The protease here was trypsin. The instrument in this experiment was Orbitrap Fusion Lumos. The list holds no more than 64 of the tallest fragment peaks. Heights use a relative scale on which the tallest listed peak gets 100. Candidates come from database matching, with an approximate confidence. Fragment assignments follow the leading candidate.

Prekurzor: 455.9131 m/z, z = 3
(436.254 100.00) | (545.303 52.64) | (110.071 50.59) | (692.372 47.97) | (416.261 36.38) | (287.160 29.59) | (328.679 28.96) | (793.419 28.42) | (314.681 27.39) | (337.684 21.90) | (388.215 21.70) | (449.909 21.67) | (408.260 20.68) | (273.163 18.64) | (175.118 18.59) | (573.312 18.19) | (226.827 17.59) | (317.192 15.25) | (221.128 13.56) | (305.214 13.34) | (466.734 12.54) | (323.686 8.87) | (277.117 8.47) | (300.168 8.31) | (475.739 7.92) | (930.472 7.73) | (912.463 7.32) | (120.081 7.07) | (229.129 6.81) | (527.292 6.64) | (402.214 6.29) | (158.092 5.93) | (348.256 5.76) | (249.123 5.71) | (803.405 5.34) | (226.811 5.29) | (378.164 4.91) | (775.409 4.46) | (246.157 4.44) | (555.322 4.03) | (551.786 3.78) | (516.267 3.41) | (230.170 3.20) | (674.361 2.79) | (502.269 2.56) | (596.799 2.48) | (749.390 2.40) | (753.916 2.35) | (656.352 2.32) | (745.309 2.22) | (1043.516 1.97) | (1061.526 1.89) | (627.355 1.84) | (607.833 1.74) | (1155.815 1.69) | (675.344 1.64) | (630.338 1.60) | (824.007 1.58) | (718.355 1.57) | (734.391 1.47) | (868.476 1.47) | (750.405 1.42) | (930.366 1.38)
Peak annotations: 110.071 = Imm-H; 120.081 = Imm-F; 158.092 = y1-NH3; 175.118 = y1; 221.128 = int. TF-CO; 229.129 = y2-NH3; 246.157 = y2; 249.123 = int. TF; 277.117 = int. FE; 287.160 = b2^2; 300.168 = y3-NH3; 305.214 = whole tag; 317.192 = y3; 328.679 = b3-H2O^2; 337.684 = b3^2; 378.164 = int. TFE; 402.214 = b4-H2O^2; 408.260 = a1; 416.261 = y4; 436.254 = b1; 449.909 = precursor-H2O^3; 466.734 = b5-H2O^2; 475.739 = b5^2; 516.267 = b6-H2O^2; 527.292 = y5-H2O; 545.303 = y5; 551.786 = b7-H2O^2; 573.312 = b2; 656.352 = b3-H2O; 674.361 = b3; 675.344 = y6-NH3; 692.372 = y6; 775.409 = y7-H2O; 793.419 = y7; 912.463 = y8-H2O; 930.472 = y8
Candidate: (+304.21)-MHTFEVAAR
Reliability: almost certain
Monoisotopic mass: 1364.7195 Da
Precursor error: -1.5 ppm
Share of listed intensity explained: 81%
Bonds covered: 8 of 8
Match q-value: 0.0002
Neutral mass: 1364.717 Da